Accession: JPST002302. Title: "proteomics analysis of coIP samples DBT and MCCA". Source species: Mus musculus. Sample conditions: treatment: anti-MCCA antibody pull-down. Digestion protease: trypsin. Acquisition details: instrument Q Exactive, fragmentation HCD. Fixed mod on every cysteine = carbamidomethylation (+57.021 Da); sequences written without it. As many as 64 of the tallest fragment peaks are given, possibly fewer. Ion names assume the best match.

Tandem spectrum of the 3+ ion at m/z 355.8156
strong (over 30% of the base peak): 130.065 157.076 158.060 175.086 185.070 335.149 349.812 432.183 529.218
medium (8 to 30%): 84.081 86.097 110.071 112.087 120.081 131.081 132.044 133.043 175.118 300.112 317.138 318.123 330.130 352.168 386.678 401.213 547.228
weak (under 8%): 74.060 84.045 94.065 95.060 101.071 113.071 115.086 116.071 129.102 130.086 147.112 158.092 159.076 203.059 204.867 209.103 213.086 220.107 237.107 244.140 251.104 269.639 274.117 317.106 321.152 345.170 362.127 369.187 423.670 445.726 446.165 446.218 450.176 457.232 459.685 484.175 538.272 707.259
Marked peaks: 335.15 (y2+), 175.09 (a1+), 432.18 (y6++), 349.81 (prec-H2O+++), 529.22 (y4-H2O+), 547.23 (y4+), 175.12 (y1+), 112.09 (immonium R-NH3), 352.17 (y5++), 317.14 (y2-H2O+), 133.04 (immonium C(cam)), 318.12 (y2-NH3+), 274.12 (y4++), 158.09 (y1-NH3+), 446.17 (b6++), 450.18 (y3+), 251.10 (b3-H2O++), 423.67 (y6-NH3++), 369.19 (int RPD), 213.09 (int PD)
Assignment: W(ox)CRPDCR
P(correct): 90%
Other possibilities: none close
Mods: oxidation on W1; Precursor error: -2.9 ppm; Explained intensity: 55%; Bonds covered: 6 of 6; Observed mass: 1064.425 Da